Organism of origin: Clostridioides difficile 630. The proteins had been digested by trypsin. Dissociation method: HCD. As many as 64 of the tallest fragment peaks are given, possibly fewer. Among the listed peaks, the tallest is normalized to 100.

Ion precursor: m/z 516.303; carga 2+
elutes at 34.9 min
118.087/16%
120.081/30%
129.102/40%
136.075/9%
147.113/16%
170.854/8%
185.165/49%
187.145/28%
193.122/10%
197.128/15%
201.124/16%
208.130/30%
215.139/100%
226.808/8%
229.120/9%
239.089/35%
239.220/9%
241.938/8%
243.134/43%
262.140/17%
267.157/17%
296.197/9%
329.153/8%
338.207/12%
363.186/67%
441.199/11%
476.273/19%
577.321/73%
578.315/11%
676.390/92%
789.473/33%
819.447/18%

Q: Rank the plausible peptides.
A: {"ELIVTITDK": "99%"}

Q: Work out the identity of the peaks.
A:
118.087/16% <n/a>
120.081/30% <n/a>
129.102/40% <y1-18>
136.075/9% <n/a>
147.113/16% <y1>
170.854/8% <n/a>
185.165/49% <n/a>
187.145/28% <n/a>
193.122/10% <n/a>
197.128/15% <n/a>
201.124/16% <int. VT>
208.130/30% <n/a>
215.139/100% <a2>
226.808/8% <n/a>
229.120/9% <n/a>
239.089/35% <n/a>
239.220/9% <n/a>
241.938/8% <n/a>
243.134/43% <b2>
262.140/17% <y2>
267.157/17% <n/a>
296.197/9% <n/a>
329.153/8% <n/a>
338.207/12% <b3-18>
363.186/67% <y3>
441.199/11% <n/a>
476.273/19% <y4>
577.321/73% <y5>
578.315/11% <n/a>
676.390/92% <y6>
789.473/33% <y7>
819.447/18% <n/a>

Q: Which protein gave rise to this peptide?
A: Cell wall binding protein cwp2 (cwp2, Q183M5), residues 98 to 106.

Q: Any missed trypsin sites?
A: No missed sites.

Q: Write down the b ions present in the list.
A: b2.